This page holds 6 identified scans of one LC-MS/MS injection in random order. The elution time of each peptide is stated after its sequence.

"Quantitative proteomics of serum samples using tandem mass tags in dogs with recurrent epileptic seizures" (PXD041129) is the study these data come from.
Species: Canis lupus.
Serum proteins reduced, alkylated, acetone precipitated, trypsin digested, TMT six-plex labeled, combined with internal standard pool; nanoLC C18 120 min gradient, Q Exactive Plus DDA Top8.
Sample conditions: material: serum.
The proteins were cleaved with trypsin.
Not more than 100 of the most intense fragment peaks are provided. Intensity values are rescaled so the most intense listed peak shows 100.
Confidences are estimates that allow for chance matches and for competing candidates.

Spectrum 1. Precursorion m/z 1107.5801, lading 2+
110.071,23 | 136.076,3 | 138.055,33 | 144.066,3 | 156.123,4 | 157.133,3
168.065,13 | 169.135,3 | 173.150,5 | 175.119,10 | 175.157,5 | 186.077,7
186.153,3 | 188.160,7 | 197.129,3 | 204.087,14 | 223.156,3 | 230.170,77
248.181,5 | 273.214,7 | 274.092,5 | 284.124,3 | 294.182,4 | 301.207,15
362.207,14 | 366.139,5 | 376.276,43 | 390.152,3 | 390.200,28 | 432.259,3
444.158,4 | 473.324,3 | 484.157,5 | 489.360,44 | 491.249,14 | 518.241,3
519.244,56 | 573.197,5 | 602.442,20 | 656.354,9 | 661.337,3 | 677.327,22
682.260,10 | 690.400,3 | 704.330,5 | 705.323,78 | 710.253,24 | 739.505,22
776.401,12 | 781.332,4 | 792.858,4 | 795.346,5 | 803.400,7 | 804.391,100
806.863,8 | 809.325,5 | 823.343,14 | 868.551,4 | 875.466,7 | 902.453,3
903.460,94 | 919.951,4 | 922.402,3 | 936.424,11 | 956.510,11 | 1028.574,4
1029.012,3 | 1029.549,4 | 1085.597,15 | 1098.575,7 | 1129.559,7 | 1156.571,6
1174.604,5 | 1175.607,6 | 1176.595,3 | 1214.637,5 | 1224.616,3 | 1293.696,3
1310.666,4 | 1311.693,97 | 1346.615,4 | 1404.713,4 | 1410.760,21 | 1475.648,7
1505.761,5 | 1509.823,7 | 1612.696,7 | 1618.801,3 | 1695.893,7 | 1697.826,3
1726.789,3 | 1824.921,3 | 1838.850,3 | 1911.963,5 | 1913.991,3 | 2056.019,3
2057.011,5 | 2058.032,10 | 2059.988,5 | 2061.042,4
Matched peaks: y1+ (376.276) | y2+ (489.360) | y3+ (602.442) | y4+ (739.505) | y5+ (868.551) | y6+ (1028.574) | y7+ (1085.597) | y8+ (1214.637) | y9+ (1311.693) | y9++ (656.354) | y10+ (1410.760) | y11+ (1509.823) | y12+ (1695.893) | b1+ (390.200) | b2+ (519.244) | b3+ (705.323) | b4+ (804.391) | b5+ (903.460) | b7+ (1129.559) | b9+ (1346.615) | b10+ (1475.648) | b11+ (1612.696) | b11++ (806.863) | b13+ (1838.850) | b13++ (919.951) | y9-H2O+ (1293.696) | a1+ (362.207) | a2+ (491.249) | a3+ (677.327) | a4+ (776.401) | a5+ (875.466) | prec-H2O++ (1098.575) | internal VP-CO (169.135) | internal VP (197.129) | internal PEG (284.124) | internal PEGC(+57.02) (444.158) | internal GC(+57.02)EH (484.157) | internal PEGC(+57.02)E (573.197) | internal PEGC(+57.02)EH (710.253) | Imm-H (110.071) | tag ion (230.170)
Sequence: (+229.16)-C(+57.02)EWVVPEGC(+57.02)EHILK(+229.16), firm
RT (min): 72.7

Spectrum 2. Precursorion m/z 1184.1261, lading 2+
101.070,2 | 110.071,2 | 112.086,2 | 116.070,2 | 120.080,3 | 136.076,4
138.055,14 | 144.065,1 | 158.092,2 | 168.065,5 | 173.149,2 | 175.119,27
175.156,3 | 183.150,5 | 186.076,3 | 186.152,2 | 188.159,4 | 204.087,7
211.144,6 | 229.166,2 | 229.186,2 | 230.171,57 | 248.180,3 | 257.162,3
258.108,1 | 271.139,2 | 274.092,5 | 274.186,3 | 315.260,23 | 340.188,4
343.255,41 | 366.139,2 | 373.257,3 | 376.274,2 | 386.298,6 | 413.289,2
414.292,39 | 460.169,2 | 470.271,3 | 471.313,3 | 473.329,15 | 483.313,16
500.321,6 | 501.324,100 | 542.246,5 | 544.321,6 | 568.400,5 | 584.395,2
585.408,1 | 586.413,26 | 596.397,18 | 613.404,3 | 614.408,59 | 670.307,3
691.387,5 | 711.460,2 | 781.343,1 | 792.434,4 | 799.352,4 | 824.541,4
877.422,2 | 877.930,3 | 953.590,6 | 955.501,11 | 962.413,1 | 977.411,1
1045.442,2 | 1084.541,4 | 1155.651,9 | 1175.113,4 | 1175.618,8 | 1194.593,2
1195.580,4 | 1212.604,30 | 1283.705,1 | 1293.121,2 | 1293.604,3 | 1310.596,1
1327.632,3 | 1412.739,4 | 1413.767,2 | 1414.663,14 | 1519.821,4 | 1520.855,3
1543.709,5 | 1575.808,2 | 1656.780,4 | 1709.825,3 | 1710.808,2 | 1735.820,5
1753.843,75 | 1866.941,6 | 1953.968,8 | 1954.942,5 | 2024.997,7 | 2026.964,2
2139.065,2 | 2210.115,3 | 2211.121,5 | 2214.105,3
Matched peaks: y1+ (175.119) | y2+ (274.186) | y3+ (373.257) | y5+ (544.321) | y6+ (691.387) | y7+ (792.434) | y8+ (955.501) | y9+ (1084.541) | y10+ (1212.604) | y11+ (1327.632) | y12+ (1414.663) | y13+ (1543.709) | y14+ (1656.780) | y15+ (1753.843) | y15++ (877.422) | y16+ (1866.941) | y17+ (1953.968) | y18+ (2024.997) | b1+ (343.255) | b2+ (414.292) | b3+ (501.324) | b4+ (614.408) | b5+ (711.460) | b6+ (824.541) | b7+ (953.590) | b9+ (1155.651) | b10+ (1283.705) | b11+ (1412.739) | b12+ (1575.808) | y1-NH3+ (158.092) | y2-NH3+ (257.162) | y4-NH3+ (470.271) | y10-H2O+ (1194.593) | y10-NH3+ (1195.580) | y11-NH3+ (1310.596) | y15-H2O+ (1735.820) | b3-H2O+ (483.313) | b4-H2O+ (596.397) | a1+ (315.260) | a2+ (386.298) | a3+ (473.329) | a4+ (586.413) | prec-H2O++ (1175.113) | prec-NH3++ (1175.618) | internal IP-CO (183.150) | internal IP (211.144) | internal QE (258.108) | internal GNV (271.139) | internal PLE (340.188) | internal ESDQ (460.169) | internal PLESD (542.246) | internal PLESDQ (670.307) | Imm-Q (101.070) | Imm-R-NH3 (112.086) | Imm-F (120.080) | Imm-Y (136.076) | tag ion (230.171) | y15++ M+1 (877.930)
Sequence: (+229.16)-LASIPLESDQEYTFGNVVR, firm
RT (min): 89.2

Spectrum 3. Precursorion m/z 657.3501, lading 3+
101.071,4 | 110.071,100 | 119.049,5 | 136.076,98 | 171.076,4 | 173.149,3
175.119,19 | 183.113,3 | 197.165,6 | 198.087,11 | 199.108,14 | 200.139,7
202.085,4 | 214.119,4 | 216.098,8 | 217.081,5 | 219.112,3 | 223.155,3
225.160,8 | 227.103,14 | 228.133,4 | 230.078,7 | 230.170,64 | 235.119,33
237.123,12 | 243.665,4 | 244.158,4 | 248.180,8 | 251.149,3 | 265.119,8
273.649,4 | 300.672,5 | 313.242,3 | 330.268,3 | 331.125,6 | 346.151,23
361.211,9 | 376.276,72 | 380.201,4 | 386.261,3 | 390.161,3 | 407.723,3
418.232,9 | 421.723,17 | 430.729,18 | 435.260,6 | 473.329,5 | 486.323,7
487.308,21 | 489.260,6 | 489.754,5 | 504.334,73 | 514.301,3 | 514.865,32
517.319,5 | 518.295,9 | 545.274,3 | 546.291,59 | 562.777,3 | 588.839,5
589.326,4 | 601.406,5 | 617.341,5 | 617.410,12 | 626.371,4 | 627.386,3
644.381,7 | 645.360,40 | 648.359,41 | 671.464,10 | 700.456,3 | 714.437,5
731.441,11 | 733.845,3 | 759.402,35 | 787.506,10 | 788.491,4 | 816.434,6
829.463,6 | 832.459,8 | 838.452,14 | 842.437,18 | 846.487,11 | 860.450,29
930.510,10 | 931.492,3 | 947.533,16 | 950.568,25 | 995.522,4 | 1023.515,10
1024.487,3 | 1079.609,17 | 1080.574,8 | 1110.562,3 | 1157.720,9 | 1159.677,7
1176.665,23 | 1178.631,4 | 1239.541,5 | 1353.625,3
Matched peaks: y1+ (376.276) | y2+ (504.334) | y5+ (846.487) | y6+ (947.533) | b1+ (361.211) | b2+ (418.232) | b3+ (546.291) | b4+ (645.360) | b5+ (759.402) | b6+ (860.450) | b7+ (1023.515) | b10+ (1353.625) | y2-H2O+ (486.323) | y2-NH3+ (487.308) | y2-NH3++ (244.158) | y4-NH3+ (714.437) | y5-NH3+ (829.463) | y6-NH3+ (930.510) | b6-H2O+ (842.437) | a3+ (518.295) | a6+ (832.459) | a7+ (995.522) | internal NT-H2O (198.087) | internal QV-CO (200.139) | internal VN (214.119) | internal NT (216.098) | internal TD (217.081) | internal QV (228.133) | internal DN (230.078) | internal TY-CO (237.123) | internal TY (265.119) | internal TDN (331.125) | Imm-Q (101.071) | Imm-Y (136.076) | tag ion (230.170)
Sequence: (+229.16)-MGQVNTYTDNLQK(+229.16), firm
RT (min): 66.4

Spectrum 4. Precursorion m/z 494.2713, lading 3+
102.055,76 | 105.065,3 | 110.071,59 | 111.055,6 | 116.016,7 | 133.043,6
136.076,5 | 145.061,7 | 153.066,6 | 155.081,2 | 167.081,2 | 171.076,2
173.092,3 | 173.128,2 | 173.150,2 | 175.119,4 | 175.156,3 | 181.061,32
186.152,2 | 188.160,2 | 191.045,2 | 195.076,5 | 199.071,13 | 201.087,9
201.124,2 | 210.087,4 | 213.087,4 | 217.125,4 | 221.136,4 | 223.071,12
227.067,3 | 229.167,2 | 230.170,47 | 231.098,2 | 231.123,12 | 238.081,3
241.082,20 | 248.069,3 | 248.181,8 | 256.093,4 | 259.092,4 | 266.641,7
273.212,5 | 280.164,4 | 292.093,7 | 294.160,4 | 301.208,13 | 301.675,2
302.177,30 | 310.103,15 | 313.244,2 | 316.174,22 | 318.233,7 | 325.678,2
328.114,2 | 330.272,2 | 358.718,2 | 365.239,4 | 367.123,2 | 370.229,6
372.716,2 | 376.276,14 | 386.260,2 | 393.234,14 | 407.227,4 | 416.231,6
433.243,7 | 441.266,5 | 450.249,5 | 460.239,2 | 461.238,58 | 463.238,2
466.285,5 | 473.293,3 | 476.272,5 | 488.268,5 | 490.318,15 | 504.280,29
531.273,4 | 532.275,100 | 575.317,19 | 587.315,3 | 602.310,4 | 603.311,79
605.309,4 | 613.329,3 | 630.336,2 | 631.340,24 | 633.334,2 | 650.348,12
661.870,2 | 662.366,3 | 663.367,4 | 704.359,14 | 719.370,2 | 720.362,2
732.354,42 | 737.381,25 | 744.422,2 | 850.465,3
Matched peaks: y1+ (376.276) | y2+ (490.318) | y3+ (650.348) | y3++ (325.678) | y4+ (737.381) | y5+ (850.465) | b1+ (393.234) | b3+ (631.340) | b3++ (316.174) | b4+ (744.422) | b4++ (372.716) | b5++ (416.231) | y2-NH3+ (473.293) | y4-H2O+ (719.370) | b2-H2O+ (476.272) | b3-H2O+ (613.329) | b5-H2O++ (407.227) | a1+ (365.239) | a2+ (466.285) | prec-H2O+++ (488.268) | Imm-H (110.071) | Imm-C(cam) (133.043) | Imm-Y (136.076) | tag ion (230.170)
Sequence: (+229.16)-YTHLSC(+57.02)NK(+229.16), firm
RT (min): 44.3

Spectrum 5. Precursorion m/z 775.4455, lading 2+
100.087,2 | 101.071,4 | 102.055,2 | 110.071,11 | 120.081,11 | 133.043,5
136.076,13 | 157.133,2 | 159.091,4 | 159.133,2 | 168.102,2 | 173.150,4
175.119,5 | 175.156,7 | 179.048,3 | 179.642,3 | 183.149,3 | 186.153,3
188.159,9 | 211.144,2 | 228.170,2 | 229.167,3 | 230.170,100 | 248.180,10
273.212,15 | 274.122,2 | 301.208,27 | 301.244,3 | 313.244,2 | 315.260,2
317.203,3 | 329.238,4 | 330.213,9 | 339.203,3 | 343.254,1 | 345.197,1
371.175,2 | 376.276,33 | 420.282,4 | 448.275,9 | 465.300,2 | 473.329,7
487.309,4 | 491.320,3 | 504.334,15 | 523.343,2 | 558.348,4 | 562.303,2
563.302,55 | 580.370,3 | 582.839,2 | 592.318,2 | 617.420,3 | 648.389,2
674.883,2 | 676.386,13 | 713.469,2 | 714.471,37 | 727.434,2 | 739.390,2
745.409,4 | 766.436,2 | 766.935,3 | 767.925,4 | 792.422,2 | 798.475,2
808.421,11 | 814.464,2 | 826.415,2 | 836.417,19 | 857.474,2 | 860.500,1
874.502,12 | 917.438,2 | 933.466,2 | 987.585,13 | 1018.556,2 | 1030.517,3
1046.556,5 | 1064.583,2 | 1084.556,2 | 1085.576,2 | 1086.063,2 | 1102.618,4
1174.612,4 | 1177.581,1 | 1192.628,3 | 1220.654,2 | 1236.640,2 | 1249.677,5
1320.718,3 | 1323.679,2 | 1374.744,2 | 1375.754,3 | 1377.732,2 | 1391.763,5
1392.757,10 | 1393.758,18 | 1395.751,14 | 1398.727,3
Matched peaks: y1+ (376.276) | y2+ (504.334) | y3+ (617.420) | y4+ (714.471) | y5+ (874.502) | y6+ (987.585) | y7+ (1102.618) | y8+ (1249.677) | b1+ (301.208) | b2+ (448.275) | b3+ (563.302) | b4+ (676.386) | b5+ (836.417) | b6+ (933.466) | b7+ (1046.556) | b8+ (1174.612) | y2-NH3+ (487.309) | y5-NH3+ (857.474) | y7-NH3+ (1085.576) | a1+ (273.212) | a2+ (420.282) | a4+ (648.389) | a5+ (808.421) | a7+ (1018.556) | prec-H2O++ (766.436) | prec-NH3++ (766.935) | internal PL-CO (183.149) | internal PL (211.144) | internal LC(+57.02) (274.122) | internal PLQ (339.203) | internal LC(+57.02)P (371.175) | Imm-Q (101.071) | Imm-F (120.081) | Imm-C(cam) (133.043) | tag ion (230.170)
Sequence: (+229.16)-AFDLC(+57.02)PLQK(+229.16), firm
RT (min): 78.8

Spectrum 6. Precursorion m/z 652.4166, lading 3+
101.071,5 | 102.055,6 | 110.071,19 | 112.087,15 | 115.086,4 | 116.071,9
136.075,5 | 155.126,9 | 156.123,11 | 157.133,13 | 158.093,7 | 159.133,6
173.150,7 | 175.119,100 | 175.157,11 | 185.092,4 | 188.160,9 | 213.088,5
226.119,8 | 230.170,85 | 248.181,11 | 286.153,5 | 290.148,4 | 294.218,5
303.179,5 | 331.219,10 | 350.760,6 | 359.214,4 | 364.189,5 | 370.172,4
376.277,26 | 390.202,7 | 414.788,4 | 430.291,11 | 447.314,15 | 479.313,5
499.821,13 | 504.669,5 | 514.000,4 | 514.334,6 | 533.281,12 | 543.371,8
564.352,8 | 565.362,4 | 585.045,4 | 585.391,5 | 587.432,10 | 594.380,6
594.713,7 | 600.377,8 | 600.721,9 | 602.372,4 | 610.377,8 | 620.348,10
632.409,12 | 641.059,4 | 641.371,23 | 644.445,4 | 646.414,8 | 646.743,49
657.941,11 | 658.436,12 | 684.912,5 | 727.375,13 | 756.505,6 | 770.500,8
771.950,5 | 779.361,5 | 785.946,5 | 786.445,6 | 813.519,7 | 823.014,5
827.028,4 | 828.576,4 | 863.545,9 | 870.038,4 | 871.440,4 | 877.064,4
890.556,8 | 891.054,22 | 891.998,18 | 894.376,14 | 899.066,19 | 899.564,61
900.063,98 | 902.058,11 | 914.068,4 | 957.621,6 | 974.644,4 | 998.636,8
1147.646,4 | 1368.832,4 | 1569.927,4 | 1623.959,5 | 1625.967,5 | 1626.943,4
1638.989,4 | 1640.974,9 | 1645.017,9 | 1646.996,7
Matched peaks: y1+ (175.119) | y2+ (303.179) | y5+ (641.371) | y6+ (998.636) | y6++ (499.821) | y9+ (1368.832) | y9++ (684.912) | b1+ (587.432) | b1++ (294.218) | b2++ (350.760) | b3+ (828.576) | b3++ (414.788) | b4+ (957.621) | b4++ (479.313) | b5++ (657.941) | b7++ (770.500) | b8++ (827.028) | b9++ (891.054) | y1-NH3+ (158.093) | y2-NH3+ (286.153) | prec-H2O+++ (646.414) | prec-NH3+++ (646.743) | Imm-Q (101.071) | Imm-E (102.055) | Imm-R-NH3 (112.087) | tag ion (230.170)
Sequence: (+229.16)-K(+229.16)LQEK(+229.16)PQIQR, firm
RT (min): 47.0